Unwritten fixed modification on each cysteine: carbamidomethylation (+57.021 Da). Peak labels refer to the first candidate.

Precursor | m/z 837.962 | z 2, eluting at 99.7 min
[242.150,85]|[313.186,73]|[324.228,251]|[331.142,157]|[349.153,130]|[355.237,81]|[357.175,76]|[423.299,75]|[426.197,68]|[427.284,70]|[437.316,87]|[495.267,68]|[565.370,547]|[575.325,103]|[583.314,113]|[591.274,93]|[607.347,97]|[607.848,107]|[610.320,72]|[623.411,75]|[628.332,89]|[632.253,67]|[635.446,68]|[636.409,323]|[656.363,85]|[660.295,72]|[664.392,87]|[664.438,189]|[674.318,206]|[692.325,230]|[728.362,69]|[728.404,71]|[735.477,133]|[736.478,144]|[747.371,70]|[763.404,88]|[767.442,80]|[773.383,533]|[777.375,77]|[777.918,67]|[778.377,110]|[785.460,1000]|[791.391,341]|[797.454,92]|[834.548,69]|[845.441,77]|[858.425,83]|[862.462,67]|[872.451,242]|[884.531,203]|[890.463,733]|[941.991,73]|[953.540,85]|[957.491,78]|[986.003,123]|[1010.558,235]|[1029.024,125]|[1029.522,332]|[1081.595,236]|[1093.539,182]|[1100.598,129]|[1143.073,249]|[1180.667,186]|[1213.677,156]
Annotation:
y3 349.153
y5 575.325
y7 785.460
y8 884.531
b5 591.274
b6 692.325
b7 791.391
b8 890.463
b10 1100.598
b11 1213.677
y3-H2O 331.142
b6-H2O 674.318
b7-H2O 773.383
b8-H2O 872.451
a7 763.404
a8 862.462
int(LQA) 313.186
int(PIL) 324.228
int(LLQ) 355.237
int(LDQ) 357.175
int(VPIL) 423.299
int(PILL) 437.316
int(PILLQ) 565.370
int(PILLQA) 636.409
Assignment: AYLDQTVVPILLQAM
Conf.: 99%
Modifications: none
Cleavages seen: 7 of 14
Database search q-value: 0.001
Neutral mass: 1673.909 Da
Residues the ladder does not order: A1-Q5, P9-I10, Q13-M15

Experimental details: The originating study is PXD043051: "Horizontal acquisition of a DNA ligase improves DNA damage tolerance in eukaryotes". Material from Adineta vaga was analysed. Conditions of this sample: material: whole animal soluble protein extract. Peptides were generated by digestion with trypsin. Which instrument? timsTOF Pro.